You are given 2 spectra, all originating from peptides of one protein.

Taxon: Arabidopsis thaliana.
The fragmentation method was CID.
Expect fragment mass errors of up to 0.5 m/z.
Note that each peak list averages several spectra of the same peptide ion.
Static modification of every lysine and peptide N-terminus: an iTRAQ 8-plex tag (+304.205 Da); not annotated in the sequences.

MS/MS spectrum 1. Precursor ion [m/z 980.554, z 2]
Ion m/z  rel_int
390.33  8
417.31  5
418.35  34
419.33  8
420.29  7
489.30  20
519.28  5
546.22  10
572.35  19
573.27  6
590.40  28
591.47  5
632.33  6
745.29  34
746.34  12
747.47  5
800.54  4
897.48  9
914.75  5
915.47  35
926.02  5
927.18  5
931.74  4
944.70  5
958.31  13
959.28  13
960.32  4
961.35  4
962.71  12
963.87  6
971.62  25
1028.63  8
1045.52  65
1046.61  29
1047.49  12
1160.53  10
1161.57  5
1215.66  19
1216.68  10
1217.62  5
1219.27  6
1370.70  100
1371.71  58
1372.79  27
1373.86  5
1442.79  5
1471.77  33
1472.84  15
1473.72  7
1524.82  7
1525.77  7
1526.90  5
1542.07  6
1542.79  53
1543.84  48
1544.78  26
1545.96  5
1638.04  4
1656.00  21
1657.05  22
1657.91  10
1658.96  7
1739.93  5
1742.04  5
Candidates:
1) IATPIDNADIIVSASR: 0.99
Fragment matches: 390.33 = a1, 418.35 = b1, 419.33 = b1 M+1, 489.30 = b2, 519.28 = y5, 572.35 = b3-H2O, 573.27 = b3-H2O M+1, 590.40 = b3, 591.47 = b3 M+1, 632.33 = y6, 745.29 = y7, 746.34 = y7 M+1, 800.54 = b5, 897.48 = b6-H2O, 915.47 = b6, 971.62 = prec-H2O++, 1028.63 = y10-NH3, 1045.52 = y10, 1046.61 = y10 M+1, 1160.53 = y11, 1161.57 = y11 M+1, 1215.66 = b9, 1216.68 = b9 M+1, 1370.70 = y13, 1371.71 = y13 M+1, 1471.77 = y14, 1472.84 = y14 M+1, 1524.82 = y15-H2O, 1542.79 = y15, 1543.84 = y15 M+1

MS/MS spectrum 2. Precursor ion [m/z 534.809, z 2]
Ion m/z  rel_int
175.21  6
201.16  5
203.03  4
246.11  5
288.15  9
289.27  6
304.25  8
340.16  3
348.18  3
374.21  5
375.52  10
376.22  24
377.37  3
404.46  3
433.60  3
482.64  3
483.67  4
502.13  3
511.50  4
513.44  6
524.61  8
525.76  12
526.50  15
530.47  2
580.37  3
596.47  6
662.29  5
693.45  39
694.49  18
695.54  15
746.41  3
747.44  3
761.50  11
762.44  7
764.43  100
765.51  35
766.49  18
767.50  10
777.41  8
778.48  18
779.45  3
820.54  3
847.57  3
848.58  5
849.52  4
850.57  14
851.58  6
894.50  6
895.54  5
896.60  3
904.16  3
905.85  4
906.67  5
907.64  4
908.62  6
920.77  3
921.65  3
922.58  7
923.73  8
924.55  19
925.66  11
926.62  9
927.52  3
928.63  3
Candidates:
1) AYGVAQR: 0.98
Fragment matches: 175.21 = y1, 374.21 = y3, 376.22 = b1, 377.37 = b1 M+1, 511.50 = a2, 525.76 = prec-H2O++, 530.47 = y5, 596.47 = b3, 693.45 = y6, 694.49 = y6 M+1, 894.50 = b6

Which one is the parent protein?
Small ribosomal subunit protein RACK1z (RACK1A, O24456).

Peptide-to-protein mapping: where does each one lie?
IATPIDNADIIVSASR (21-36), AYGVAQR (51-57).

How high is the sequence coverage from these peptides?
The protein has 327 residues and they cover 23 of them (7%).